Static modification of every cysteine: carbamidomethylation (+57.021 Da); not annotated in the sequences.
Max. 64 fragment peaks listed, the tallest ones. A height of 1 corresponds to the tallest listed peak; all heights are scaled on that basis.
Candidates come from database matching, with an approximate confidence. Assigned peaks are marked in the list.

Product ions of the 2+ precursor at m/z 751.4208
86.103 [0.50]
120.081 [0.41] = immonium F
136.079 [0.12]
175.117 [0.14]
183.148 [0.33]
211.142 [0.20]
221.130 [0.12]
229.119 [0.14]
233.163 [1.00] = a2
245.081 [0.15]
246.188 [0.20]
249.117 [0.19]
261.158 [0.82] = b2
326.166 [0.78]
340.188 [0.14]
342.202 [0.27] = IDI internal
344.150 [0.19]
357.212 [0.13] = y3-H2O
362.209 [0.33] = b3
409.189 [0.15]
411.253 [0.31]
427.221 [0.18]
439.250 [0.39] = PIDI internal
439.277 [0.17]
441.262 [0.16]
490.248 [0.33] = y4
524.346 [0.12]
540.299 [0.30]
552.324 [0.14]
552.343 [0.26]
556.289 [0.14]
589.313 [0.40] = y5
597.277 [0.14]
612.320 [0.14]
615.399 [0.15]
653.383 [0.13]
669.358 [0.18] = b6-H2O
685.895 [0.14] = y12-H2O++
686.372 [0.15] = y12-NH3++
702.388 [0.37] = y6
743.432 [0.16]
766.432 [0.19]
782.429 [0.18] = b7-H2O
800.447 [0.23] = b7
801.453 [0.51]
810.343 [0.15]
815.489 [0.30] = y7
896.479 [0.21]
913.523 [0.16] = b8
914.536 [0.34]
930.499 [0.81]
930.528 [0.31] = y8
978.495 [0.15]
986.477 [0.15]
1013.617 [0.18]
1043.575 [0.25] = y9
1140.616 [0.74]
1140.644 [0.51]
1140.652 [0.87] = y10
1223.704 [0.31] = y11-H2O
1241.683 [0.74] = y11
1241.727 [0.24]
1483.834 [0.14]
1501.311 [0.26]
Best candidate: IFTPIDIIVDEVK
Est. probability: 0.99
Alternative assignments: none found
PTMs: none
Formula: C71H116N14O21
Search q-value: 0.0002
Observed mass: 1500.827 Da
Order not shown by the fragments: I1-F2, D10-K13

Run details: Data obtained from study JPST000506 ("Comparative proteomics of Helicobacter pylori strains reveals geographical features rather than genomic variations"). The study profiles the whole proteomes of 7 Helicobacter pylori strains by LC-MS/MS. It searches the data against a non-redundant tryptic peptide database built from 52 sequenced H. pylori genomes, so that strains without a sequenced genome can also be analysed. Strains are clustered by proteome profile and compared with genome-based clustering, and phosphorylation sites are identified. The sample: organism: Helicobacter pylori. Peptides were produced with trypsin as the protease.